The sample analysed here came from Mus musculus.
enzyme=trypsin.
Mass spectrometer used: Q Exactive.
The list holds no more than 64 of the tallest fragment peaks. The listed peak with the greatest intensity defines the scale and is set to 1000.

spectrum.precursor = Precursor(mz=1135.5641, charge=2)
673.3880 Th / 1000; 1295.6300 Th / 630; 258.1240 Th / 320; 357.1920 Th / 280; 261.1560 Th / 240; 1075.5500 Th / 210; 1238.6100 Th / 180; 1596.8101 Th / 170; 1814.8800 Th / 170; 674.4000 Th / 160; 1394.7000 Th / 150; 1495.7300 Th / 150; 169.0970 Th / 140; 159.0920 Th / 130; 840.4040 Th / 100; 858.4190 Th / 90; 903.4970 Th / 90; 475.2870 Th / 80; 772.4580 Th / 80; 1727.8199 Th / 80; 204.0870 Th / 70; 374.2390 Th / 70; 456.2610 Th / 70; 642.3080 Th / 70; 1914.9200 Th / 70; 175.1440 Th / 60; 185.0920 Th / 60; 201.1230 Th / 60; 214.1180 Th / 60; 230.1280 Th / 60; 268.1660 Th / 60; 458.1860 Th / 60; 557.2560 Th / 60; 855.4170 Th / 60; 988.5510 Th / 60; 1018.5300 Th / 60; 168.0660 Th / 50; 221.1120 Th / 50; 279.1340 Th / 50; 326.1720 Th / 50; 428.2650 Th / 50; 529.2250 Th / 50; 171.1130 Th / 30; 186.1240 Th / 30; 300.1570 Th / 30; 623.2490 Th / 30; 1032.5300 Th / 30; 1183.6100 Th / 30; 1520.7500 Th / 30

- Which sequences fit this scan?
  WAVVSMTTVGYGDMVPTTIGGK
Conf.: near certain
Competing matches: none in contention

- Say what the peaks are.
    159.0920 imm W
  171.1130 internal-AV
  186.1240 y(2)-H2O
  201.1230 internal-TV
  230.1280 a(2)
  258.1240 b(2)
  261.1560 y(3)
  300.1570 internal-PTT
  357.1920 b(3)
  374.2390 y(4)
  428.2650 a(4)
  456.2610 b(4)
  475.2870 y(5)
  673.3880 y(7)
  772.4580 y(8)
  855.4170 y(17)-H2O^2+
  858.4190 b(8)-H2O
  903.4970 y(9)
  1018.5300 y(10)
  1075.5500 y(11)
  1238.6100 y(12)
  1295.6300 y(13)
  1394.7000 y(14)
  1596.8101 y(16)
  1727.8199 y(17)
  1814.8800 y(18)

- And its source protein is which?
  Potassium voltage-gated channel subfamily A member 2 (Kcna2, P63141), residues 367 to 388.